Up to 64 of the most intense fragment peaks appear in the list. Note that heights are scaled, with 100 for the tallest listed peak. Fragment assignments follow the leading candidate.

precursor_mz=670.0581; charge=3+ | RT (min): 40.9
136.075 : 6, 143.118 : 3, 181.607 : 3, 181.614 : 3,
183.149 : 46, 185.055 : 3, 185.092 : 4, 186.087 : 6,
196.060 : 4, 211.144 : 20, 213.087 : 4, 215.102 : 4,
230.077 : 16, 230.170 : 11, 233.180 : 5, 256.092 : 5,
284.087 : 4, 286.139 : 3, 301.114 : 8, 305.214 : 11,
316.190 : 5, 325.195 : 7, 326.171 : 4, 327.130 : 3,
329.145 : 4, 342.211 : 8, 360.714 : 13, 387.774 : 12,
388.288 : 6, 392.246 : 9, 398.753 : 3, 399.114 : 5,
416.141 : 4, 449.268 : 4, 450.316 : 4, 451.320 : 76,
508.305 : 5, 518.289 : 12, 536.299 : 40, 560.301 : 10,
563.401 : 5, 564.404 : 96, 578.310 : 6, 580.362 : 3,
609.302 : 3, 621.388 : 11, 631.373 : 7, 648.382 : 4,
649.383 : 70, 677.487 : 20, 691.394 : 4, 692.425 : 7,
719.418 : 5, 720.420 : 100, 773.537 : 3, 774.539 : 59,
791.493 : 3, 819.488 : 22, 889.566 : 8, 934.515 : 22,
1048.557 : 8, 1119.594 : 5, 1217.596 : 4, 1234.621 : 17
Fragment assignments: y1 +K[+304.2071] (451.32); y2 +L (564.40); y3 +I (677.49); y4 +P (774.54); y4^2+ (387.77); y5 +D (889.57); b1 +[+304.2071]-S (392.25); b2 +G (449.27); b3 +S (536.30); b4 +L (649.38); b5 +A (720.42); b6 +V (819.49); b7 +D (934.52); b8 +N (1048.56); b9 +A (1119.59); b10 +D (1234.62); b3-H2O (518.29); b4-H2O (631.37); b10-NH3 (1217.60); a3 (508.31); a4 (621.39); a5 (692.43); a6 (791.49); PI-CO internal (183.15); DP-CO internal (185.09); NA internal (186.09); PI internal (211.14); DP internal (213.09); VD internal (215.10); DN internal (230.08); AVD internal (286.14); DNA internal (301.11); DPI internal (326.17); VDN internal (329.15); DNAD internal (416.14); cleaved tag (305.21)
Proposed peptide: [+304.2071]-SGSLAVDNADPILK[+304.2071]
Conf.: almost certain, 99%
Elemental formula: C76[13C]14H152N18[15N]4O28
Monoisotopic mass: 2007.1498 Da
Matched intensity: 84%
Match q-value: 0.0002
Protein: Glycogen debranching enzyme (AGL, P35573)
Position in protein: 876-889
Measured neutral mass: 2007.152 Da
Residues whose order the peaks leave open: none

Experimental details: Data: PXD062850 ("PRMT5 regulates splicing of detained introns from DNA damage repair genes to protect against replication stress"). The biological source of the sample is Homo sapiens. Sample details: material: Merkel cell carcinoma cells. Digestion enzyme: trypsin. Acquired on Orbitrap Eclipse with HCD.